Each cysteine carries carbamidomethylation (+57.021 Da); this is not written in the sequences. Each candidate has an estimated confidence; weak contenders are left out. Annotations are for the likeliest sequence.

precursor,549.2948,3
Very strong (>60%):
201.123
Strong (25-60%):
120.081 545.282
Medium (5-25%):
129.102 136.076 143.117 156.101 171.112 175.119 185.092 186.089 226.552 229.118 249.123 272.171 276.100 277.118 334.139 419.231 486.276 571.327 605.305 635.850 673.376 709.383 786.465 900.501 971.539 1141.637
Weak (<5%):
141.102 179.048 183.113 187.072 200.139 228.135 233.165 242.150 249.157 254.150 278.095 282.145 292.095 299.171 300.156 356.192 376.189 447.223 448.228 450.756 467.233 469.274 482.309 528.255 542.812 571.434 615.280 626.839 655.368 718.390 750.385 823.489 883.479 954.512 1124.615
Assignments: 120.081 (imm(F)), 143.117 (internal GI-CO), 171.112 (internal GI), 175.119 (y1), 185.092 (internal PS), 186.089 (internal AN), 187.072 (internal EG), 200.139 (internal NI-CO), 201.123 (a2), 228.135 (internal NI), 229.118 (b2), 242.150 (internal GIA), 249.123 (internal FE-CO), 277.118 (internal FE), 282.145 (internal EGI-H2O), 299.171 (internal IAN), 300.156 (internal EGI), 334.139 (internal FEG), 356.192 (internal GIAN), 376.189 (b3), 447.223 (internal IFEG), 448.228 (y3), 450.756 (y7++), 486.276 (y8++), 528.255 (y4-NH3), 542.812 (y9++), 545.282 (y4), 571.327 (y10++), 626.839 (y11-H2O++), 635.850 (y11++), 655.368 (y5-H2O), 673.376 (y5), 709.383 (y12++), 786.465 (y6), 883.479 (y7-NH3), 900.501 (y7), 954.512 (y8-NH3), 971.539 (y8), 1124.615 (y10-NH3), 1141.637 (y10)
Proposed peptide: DIFEGIANIKPSWR
Match confidence: 99%
Formula: C76H116N20O21; Calculated monoisotopic mass: 1644.8624 Da; Precursor mass error: +0.1 ppm; Matched intensity: 80%; Neutral mass: 1644.863 Da; Residues whose order the peaks leave open: D1-I2, S12-W13

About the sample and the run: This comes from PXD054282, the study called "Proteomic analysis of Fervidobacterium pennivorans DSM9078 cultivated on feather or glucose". Organism(s): Fervidobacterium pennivorans DSM 9078. Sample conditions: strain: DSM 9078; genome: CP003260. The proteins had been digested by trypsin. Spectrometer: Orbitrap Exploris 480.